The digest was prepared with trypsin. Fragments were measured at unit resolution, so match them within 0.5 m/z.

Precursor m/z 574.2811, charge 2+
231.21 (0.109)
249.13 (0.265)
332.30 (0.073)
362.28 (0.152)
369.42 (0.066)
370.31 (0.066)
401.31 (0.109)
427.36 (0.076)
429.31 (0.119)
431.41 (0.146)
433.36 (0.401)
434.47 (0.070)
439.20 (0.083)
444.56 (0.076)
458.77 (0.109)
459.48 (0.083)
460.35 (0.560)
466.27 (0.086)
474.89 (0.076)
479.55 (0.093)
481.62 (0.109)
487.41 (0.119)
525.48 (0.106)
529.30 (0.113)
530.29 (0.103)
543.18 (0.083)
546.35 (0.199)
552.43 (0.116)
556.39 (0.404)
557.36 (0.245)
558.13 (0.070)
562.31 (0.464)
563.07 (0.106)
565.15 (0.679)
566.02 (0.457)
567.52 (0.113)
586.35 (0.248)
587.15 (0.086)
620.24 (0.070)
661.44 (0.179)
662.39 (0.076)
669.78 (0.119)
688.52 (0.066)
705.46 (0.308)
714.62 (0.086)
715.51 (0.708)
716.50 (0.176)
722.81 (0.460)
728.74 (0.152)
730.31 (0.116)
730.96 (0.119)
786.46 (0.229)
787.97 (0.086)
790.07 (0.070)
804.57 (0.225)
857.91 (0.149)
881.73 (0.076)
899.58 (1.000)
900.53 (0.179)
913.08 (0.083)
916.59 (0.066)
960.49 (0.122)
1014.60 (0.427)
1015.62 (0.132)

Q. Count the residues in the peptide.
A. The peptide has 10 residues.

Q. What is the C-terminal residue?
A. D (aspartate).

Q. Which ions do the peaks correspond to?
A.
y2	249.13
y3	362.28
y4	433.36
y4 isotope	434.47
b4	487.41
y5	562.31
prec-H2O^2+	565.15
b5	586.35
b5 isotope	587.15
y6	661.44
y6 isotope	662.39
b6	715.51
b6 isotope	716.50
b7	786.46
b8	899.58
b8 isotope	900.53
b9	1014.60
b9 isotope	1015.62

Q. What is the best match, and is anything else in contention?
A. MLLEVEALDD (prob. 0.99)

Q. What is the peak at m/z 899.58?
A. m/z 899.58 is identified as b8, representing the first 8 residues (MLLEVEAL), charge 1+.

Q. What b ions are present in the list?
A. b4, b5, b6, b7, b8 and b9.

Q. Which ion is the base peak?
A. That peak, m/z 899.58, is b8: the first 8 residues (MLLEVEAL), charge 1+.